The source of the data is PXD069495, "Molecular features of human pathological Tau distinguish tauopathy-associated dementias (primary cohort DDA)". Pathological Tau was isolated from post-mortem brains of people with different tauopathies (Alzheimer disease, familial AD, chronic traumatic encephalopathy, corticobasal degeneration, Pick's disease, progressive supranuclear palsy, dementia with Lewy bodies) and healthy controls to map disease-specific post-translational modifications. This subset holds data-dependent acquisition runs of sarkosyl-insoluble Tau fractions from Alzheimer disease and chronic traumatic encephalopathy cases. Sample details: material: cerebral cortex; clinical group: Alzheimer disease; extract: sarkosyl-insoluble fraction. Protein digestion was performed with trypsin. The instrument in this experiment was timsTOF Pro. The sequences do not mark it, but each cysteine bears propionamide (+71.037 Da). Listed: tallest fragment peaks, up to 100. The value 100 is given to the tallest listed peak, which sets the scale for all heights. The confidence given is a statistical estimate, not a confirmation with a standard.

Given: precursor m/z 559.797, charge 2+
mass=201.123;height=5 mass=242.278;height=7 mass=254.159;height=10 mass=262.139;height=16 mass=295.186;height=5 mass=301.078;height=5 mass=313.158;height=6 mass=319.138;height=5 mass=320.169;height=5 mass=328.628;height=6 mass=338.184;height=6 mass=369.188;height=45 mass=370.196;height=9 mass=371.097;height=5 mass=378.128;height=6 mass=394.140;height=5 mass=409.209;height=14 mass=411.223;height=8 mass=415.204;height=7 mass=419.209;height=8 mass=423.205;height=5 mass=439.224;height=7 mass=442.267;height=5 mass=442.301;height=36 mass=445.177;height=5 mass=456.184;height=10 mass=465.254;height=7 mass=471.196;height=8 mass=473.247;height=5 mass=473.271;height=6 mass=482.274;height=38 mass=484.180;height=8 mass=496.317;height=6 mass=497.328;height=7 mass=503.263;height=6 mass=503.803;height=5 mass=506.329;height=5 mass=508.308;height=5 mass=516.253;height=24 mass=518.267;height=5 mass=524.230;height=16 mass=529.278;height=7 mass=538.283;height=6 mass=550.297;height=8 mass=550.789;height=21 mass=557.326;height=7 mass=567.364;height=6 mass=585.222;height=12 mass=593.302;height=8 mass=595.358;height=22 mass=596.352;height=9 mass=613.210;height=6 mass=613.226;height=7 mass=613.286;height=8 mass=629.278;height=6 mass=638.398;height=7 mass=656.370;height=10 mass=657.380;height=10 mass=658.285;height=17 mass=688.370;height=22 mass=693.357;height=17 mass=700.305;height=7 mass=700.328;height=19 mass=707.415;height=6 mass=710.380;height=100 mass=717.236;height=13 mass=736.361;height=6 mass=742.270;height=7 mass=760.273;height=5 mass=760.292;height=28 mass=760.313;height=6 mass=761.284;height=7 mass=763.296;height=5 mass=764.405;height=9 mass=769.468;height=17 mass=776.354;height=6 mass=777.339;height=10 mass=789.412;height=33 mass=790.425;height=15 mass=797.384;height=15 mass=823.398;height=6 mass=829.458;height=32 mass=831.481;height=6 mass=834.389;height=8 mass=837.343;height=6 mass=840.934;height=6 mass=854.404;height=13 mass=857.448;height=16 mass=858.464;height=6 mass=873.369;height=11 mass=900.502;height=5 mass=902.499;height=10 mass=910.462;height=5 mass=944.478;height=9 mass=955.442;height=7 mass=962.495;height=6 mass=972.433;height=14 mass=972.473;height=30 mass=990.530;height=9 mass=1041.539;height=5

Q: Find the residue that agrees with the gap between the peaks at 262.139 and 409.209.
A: With a residue mass of 147.068, phenylalanine (F) matches the gap of 147.070.

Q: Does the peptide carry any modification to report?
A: The answer is no.

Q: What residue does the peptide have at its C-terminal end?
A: It is lysine (K).

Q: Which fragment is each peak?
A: 262.139 y2, 409.209 y3, 524.230 y4, 962.495 y8, 254.159 b2, 369.188 b3, 482.274 b4, 595.358 b5, 710.380 b6, 857.448 b7, 972.473 b8, 944.478 y8-H2O, 465.254 b4-NH3, 693.357 b6-NH3, 955.442 b8-NH3, 829.458 a7, 550.789 parent-H2O^2, 378.128 int. DFD

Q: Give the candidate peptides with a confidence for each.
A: RPDLIDFDK
Confidence in the match: high, 99%

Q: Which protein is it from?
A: Spectrin beta chain, erythrocytic (SPTB, P11277), residues 216 to 224; number of other genes with the same peptide: 1.

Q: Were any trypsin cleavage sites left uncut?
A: No, none.

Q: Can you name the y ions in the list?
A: y2, y3, y4 and y8.

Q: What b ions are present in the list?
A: b2, b3, b4, b5, b6, b7 and b8.